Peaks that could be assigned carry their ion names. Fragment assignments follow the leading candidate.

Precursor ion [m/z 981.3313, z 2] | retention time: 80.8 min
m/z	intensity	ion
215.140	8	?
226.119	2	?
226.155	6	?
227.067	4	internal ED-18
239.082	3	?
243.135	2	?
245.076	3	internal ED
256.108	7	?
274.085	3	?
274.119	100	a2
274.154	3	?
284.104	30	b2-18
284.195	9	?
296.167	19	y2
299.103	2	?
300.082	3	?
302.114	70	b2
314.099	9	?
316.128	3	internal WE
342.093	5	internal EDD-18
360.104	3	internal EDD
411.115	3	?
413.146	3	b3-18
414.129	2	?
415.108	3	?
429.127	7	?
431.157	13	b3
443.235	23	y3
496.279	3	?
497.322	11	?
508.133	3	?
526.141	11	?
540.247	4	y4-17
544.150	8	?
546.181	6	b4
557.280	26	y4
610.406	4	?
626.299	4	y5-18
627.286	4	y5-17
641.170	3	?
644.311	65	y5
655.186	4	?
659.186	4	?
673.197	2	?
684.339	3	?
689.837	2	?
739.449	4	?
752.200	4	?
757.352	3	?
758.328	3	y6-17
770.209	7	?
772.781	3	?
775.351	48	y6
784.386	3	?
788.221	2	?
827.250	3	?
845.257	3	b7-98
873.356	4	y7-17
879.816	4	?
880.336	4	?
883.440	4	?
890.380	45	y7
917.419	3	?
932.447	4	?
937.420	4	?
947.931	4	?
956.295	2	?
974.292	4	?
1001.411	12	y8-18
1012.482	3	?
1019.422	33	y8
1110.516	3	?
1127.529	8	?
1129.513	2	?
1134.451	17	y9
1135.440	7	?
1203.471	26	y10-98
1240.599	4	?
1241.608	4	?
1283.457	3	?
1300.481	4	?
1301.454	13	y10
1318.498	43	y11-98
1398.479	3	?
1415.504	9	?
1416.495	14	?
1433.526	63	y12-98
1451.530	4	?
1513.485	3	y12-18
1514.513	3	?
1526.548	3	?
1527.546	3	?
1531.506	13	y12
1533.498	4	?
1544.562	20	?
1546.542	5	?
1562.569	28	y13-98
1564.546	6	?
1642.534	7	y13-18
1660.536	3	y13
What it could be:
#1 DWEDDS(ph)DEDMSNFDR(+6): confident
Molecular formula: C69[13C]6H103N20O38PS | Matched intensity: 71% | Cleavages seen: 12 of 14 | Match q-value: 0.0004 | Neutral mass: 1960.648 Da | Residues whose order the peaks leave open: D1-W2, D14-R15

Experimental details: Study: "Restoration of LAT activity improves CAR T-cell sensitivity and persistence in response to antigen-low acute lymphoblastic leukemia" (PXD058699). The biological source of the sample is Homo sapiens. The proteins underwent trypsin digestion. Acquisition details: instrument Q Exactive HF-X, fragmentation HCD.